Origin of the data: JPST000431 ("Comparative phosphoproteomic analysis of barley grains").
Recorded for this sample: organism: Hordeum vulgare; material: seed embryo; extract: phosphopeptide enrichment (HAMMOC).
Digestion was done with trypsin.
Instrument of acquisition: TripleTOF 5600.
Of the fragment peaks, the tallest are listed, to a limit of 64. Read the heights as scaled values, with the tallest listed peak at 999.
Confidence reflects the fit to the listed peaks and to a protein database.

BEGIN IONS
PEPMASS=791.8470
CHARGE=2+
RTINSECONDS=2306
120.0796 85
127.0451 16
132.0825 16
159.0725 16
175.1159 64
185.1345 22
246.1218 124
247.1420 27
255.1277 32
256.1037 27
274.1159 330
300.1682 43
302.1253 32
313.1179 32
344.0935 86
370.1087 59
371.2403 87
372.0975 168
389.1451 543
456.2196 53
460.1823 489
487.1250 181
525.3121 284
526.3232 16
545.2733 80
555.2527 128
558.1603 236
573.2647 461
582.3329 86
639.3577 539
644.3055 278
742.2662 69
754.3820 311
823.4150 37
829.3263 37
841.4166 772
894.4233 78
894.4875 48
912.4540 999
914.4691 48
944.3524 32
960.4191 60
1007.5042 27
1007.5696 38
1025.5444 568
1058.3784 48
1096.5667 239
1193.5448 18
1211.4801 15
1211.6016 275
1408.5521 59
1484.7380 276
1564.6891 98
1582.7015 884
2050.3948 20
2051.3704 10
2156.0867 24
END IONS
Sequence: S(+79.97)GFDALASDGGPGPVR
Posterior probability: 99%
Other candidates: none
Mods: phosphorylation on S1
Molecular formula: C64H100N19O26P
Precursor error: -1.9 ppm
Share of listed intensity explained: 75%
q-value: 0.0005
Fragment ions: 912.4540 = y10 | 841.4166 = y9 | 1025.5444 = y11 | 389.1451 = b4-98 | 639.3577 = y7 | 460.1823 = b5-98 | 573.2647 = b6-98 | 274.1159 = b3-98 | 754.3820 = y8 | 525.3121 = y5 | 644.3055 = b7-98 | 1211.6016 = y13 | 1096.5667 = y12 | 558.1603 = b5 | 487.1250 = b4 | 372.0975 = b3 | 371.2403 = y3 | 582.3329 = y6 | 120.0796 = immonium F | 742.2662 = b7 | 175.1159 = y1 | 960.4191 = b11-98 | 1408.5521 = b15 | 1058.3784 = b11 | 823.4150 = y9-18 | 829.3263 = b8 | 944.3524 = b9